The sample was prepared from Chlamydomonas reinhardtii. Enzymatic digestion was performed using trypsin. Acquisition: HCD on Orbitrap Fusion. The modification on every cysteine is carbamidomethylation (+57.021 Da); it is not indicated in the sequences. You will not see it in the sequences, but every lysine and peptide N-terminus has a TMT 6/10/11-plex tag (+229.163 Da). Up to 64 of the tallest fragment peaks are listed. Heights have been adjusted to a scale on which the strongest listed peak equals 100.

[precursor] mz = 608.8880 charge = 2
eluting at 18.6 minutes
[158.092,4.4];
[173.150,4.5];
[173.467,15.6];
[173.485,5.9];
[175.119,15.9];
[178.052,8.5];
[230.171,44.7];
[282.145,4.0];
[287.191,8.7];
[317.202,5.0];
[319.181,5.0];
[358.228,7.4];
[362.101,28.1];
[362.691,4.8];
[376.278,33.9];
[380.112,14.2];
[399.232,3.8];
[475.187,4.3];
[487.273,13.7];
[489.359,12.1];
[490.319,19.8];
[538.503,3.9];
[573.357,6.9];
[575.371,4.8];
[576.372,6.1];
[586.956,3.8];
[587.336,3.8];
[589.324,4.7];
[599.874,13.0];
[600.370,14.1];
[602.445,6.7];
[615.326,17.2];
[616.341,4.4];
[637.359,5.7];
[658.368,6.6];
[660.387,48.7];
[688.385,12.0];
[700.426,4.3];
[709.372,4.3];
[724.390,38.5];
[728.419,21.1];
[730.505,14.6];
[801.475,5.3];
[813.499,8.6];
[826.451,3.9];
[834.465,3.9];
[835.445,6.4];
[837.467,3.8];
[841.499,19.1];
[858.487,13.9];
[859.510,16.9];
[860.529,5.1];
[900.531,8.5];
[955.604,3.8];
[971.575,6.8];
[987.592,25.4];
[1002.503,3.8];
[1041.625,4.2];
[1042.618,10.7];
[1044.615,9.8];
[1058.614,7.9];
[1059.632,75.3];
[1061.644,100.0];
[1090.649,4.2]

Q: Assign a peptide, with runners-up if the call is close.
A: GAEQLLK - secure

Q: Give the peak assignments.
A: 230.171 -> tag ion | 376.278 -> y1 | 728.419 -> b5 | 841.499 -> b6 | 615.326 -> b4 | 730.505 -> y4 | 600.370 -> precursor-NH3 2+ | 487.273 -> b3 | 599.874 -> precursor-H2O 2+ | 489.359 -> y2 | 287.191 -> b1 | 813.499 -> a6 | 358.228 -> b2 | 602.445 -> y3 | 587.336 -> a4

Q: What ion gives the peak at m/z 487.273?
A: The ion b3 accounts for m/z 487.273: the first 3 residues (GAE), charge 1+.